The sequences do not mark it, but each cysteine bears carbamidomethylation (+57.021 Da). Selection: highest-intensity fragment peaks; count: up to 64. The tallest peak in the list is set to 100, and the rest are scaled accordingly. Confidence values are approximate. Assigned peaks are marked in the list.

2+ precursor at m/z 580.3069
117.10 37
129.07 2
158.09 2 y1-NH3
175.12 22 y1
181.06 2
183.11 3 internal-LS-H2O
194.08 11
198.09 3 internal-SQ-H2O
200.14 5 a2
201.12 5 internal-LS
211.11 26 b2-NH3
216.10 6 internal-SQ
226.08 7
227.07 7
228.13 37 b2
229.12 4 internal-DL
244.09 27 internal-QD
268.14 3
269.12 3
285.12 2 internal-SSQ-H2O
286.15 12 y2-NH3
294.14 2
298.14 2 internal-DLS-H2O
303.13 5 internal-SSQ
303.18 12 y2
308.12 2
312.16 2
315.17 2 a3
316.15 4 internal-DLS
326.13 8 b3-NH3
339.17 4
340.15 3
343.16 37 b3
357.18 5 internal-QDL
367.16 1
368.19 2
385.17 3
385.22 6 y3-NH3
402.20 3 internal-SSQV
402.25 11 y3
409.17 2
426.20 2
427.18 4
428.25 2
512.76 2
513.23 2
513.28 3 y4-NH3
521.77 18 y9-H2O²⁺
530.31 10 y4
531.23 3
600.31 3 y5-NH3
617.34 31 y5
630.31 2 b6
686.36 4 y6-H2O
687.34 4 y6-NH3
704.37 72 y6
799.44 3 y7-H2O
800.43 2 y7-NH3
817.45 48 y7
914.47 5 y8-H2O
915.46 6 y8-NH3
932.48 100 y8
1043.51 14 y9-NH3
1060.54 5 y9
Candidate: VQDLSSQVQR
Conf.: 0.99
Theoretical neutral mass: 1158.5993 Da | Mass error: -0.0 ppm

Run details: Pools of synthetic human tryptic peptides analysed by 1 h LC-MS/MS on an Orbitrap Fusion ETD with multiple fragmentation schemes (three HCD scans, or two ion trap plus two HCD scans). Experimental condition: run type: standard. Which fragmentation method? HCD. No biological sample was used; the peptides were synthesised.